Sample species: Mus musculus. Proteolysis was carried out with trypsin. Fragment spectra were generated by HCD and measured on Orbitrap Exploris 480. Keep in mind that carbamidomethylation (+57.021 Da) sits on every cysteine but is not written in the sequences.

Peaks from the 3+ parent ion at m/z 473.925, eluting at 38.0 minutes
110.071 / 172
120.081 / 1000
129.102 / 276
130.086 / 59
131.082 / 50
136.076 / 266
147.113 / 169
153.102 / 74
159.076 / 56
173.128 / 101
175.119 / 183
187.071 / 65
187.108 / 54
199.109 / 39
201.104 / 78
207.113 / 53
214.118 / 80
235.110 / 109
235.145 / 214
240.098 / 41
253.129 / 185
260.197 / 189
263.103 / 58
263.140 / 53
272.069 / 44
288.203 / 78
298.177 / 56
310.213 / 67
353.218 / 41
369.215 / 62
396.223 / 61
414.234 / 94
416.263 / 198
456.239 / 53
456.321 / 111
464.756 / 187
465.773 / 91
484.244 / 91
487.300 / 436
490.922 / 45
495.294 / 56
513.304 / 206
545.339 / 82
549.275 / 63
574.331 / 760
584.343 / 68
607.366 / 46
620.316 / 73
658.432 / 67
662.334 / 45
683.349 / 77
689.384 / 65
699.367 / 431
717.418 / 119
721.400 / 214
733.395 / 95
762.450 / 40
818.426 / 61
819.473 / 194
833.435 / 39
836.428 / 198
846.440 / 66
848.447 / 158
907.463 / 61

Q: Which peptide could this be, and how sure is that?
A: KSPTVADFSAQIR (99%)

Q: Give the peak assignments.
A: 175.119 is y1, 288.203 is y2, 416.263 is y3, 487.300 is y4, 574.331 is y5, 721.400 is y6, 836.428 is y7, 907.463 is y8, 414.234 is b4, 513.304 is b5, 584.343 is b6, 699.367 is b7, 846.440 is b8, 199.109 is b2-NH3, 396.223 is b4-H2O, 495.294 is b5-H2O, 131.082 is int(SA-CO), 159.076 is int(SA), 187.071 is int(AD), 207.113 is int(FS-CO), 235.110 is int(FS), 263.103 is int(DF), 298.177 is int(PTV), 369.215 is int(PTVA), 484.244 is int(PTVAD), 120.081 is Imm-F

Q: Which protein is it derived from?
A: Cullin-associated NEDD8-dissociated protein 2 (Cand2, Q6ZQ73), residues 1195 to 1207.